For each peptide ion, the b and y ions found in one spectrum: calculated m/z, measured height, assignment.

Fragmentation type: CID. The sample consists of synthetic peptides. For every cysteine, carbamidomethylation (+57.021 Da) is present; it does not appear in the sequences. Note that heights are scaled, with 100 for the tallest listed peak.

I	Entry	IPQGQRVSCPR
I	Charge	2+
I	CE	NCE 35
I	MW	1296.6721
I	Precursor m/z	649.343
peak_mz           RelativeIntensity ion
211.1441          4                 b2
272.1717          33                y2
339.2027          4                 b3
390.2298          3                 b7++
396.2242          4                 b4
432.2024          28                y3
451.7349          8                 y7++
480.2456          35                y8++
519.2344          55                y4
524.2827          15                b5
544.2749          25                y9++
592.8013          95                y10++
618.3028          100               y5
680.3839          31                b6
774.4039          5                 y6
779.4523          14                b7
866.4843          23                b8
902.4625          2                 y7
959.4839          15                y8
1026.5149         34                b9
1087.5425         5                 y9
1123.5677         16                b10

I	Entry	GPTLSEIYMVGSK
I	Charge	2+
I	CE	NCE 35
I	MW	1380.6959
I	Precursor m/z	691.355
peak_mz           RelativeIntensity ion
234.1448          4                 y2
256.1292          9                 b3
291.1663          30                y3
369.2133          13                b4
390.2347          17                y4
456.2453          7                 b5
507.2522          1                 y9++
521.2752          21                y5
563.7943          2                 y10++
585.2878          15                b6
614.3181          6                 y11++
684.3385          51                y6
698.3719          3                 b7
797.4226          37                y7
861.4352          14                b8
926.4652          44                y8
992.4758          13                b9
1013.4972         100               y9
1091.5442         41                b10
1126.5813         23                y10
1148.5657         7                 b11
1227.6289         9                 y11
1235.5977         5                 b12

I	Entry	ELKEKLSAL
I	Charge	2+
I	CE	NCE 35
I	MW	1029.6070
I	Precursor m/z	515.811
peak_mz           RelativeIntensity ion
203.1390          10                y2
243.1339          3                 b2
266.1787          1                 y5++
290.1711          7                 y3
314.6869          1                 b5++
371.2289          3                 b3
403.2551          6                 y4
450.2635          32                b8++
451.2895          100               y8++
500.2715          3                 b4
531.3501          24                y5
628.3665          3                 b5
660.3926          45                y6
741.4505          5                 b6
788.4876          18                y7
828.4825          3                 b7
899.5197          6                 b8
901.5717          3                 y8

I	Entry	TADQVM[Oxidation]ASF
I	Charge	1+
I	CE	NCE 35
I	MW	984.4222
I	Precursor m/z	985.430
peak_mz           RelativeIntensity ion
288.1190          2                 b3
416.1776          2                 b4
471.1908          19                y4
515.2460          16                b5
570.2592          16                y5
662.2814          30                b6
698.3178          26                y6
733.3185          64                b7
813.3447          16                y7
820.3505          100               b8
884.3818          1                 y8

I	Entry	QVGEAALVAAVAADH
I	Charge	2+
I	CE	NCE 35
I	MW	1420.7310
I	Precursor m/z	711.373
peak_mz           RelativeIntensity ion
228.1343          4                 b2
271.1037          4                 y2
285.1557          2                 b3
342.1408          12                y3
377.1981          1                 y8++
413.1779          33                y4
414.1983          10                b4
469.2587          5                 y10++
485.2354          8                 b5
512.2463          29                y5
556.2725          11                b6
569.2986          1                 y12++
583.2834          48                y6
597.8093          1                 y13++
647.3435          2                 y14++
654.3206          95                y7
669.3566          22                b7
753.3890          100               y8
768.4250          25                b8
839.4622          21                b9
866.4730          65                y9
910.4993          14                b10
937.5101          48                y10
1008.5472         35                y11
1009.5677         30                b11
1080.6047         9                 b12
1137.5898         5                 y12
1151.6418         2                 b13
1194.6113         42                y13
1266.6688         4                 b14
1293.6797         1                 y14

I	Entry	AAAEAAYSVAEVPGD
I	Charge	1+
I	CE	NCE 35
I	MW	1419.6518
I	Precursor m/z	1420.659
peak_mz           RelativeIntensity ion
414.1983          1                 b5
485.2354          1                 b6
516.2300          1                 y5
587.2672          1                 y6
648.2988          2                 b7
686.3356          1                 y7
735.3308          1                 b8
773.3676          1                 y8
834.3992          6                 b9
905.4363          4                 b10
936.4309          1                 y9
1007.4680         1                 y10
1034.4789         22                b11
1078.5051         1                 y11
1133.5474         100               b12
1207.5477         1                 y12
1230.6001         1                 b13
1278.5848         1                 y13
1287.6216         1                 b14
1349.6219         1                 y14

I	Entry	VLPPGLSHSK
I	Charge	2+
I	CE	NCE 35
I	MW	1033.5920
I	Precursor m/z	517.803
peak_mz           RelativeIntensity ion
147.1128          1                 y1
213.1598          3                 b2
234.1448          2                 y2
286.1635          1                 y5++
310.2125          1                 b3
371.2037          1                 y3
401.2345          1                 b8++
407.2653          1                 b4
411.7271          100               y8++
458.2358          1                 y4
464.2867          1                 b5
468.2691          1                 y9++
571.3198          1                 y5
577.3708          1                 b6
628.3413          1                 y6
664.4028          1                 b7
725.3940          2                 y7
801.4617          1                 b8
822.4468          14                y8
888.4938          2                 b9
935.5309          1                 y9